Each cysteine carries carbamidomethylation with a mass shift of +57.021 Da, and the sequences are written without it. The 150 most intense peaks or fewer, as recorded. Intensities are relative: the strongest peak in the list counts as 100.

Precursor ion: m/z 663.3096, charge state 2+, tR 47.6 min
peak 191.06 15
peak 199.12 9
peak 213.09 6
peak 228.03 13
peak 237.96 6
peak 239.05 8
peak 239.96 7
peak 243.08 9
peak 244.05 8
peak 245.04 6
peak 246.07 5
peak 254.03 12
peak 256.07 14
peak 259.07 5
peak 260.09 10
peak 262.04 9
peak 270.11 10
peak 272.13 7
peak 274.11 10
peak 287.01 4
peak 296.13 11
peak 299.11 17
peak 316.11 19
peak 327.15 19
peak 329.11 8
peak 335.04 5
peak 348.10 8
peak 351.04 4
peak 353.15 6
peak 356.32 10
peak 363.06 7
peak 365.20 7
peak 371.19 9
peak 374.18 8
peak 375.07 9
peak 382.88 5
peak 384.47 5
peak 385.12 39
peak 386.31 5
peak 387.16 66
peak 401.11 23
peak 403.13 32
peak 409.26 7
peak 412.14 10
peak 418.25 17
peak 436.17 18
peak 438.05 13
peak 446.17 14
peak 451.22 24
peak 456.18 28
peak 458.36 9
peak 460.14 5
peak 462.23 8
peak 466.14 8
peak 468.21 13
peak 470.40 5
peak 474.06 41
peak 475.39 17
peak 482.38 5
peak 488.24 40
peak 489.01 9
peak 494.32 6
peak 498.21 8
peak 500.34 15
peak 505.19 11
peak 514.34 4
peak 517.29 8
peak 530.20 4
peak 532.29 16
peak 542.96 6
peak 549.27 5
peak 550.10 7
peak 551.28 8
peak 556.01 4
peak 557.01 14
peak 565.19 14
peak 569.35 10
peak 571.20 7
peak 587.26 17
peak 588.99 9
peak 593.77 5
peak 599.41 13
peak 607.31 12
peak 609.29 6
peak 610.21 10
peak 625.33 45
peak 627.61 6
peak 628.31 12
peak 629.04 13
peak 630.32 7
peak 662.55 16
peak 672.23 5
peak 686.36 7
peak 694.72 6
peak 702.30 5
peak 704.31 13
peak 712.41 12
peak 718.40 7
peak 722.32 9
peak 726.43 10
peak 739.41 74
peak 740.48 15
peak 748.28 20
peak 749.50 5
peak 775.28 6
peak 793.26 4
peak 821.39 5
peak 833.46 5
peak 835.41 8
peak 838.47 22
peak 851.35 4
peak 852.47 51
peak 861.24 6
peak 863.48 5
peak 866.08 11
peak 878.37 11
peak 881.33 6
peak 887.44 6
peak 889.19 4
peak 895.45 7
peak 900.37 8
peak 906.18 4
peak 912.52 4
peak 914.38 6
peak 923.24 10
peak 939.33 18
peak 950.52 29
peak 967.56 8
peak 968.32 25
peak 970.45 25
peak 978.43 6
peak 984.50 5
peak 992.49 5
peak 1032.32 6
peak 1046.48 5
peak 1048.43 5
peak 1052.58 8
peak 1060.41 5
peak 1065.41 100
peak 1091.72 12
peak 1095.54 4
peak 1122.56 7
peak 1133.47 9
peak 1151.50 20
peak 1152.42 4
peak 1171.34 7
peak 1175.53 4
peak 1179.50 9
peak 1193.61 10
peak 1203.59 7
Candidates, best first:
#1 (+42.01)-SGSEALNHTPDR: 0.99
Calculated mass: 1324.6008 Da
Matched intensity: 36%
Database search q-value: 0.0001
Annotation: y3 387.16 | y4 488.24 | y5 625.33 | y6 739.41 | y7 852.47 | y8++ 462.23 | y9 1052.58 | b3 274.11 | b4 403.13 | b5 474.06 | b6 587.26 | b8 838.47 | b9 939.33 | b11 1151.50 | y2-H2O 272.13 | y5-H2O 607.31 | y6-NH3 722.32 | y7-NH3 835.41 | y10-NH3 1122.56 | y11-NH3 1179.50 | b3-H2O 256.07 | b4-H2O 385.12 | b5-H2O 456.18 | b6-H2O 569.35 | b8-NH3 821.39 | b11-H2O 1133.47 | a4 375.07 | a5 446.17 | b4-H2O M+1 386.31 | y6 M+1 740.48 | b11 M+1 1152.42

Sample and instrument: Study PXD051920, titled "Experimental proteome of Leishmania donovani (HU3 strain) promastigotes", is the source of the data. The biological source of the sample is Leishmania donovani. Sample details: strain: HU3; material: promastigote cells; time: mid-logarithmic growth phase; medium: RPMI with 10% fetal bovine serum and hemin. The enzyme used for digestion was trypsin. The data come from LTQ Orbitrap Velos. Expect fragment mass errors of up to 0.5 m/z.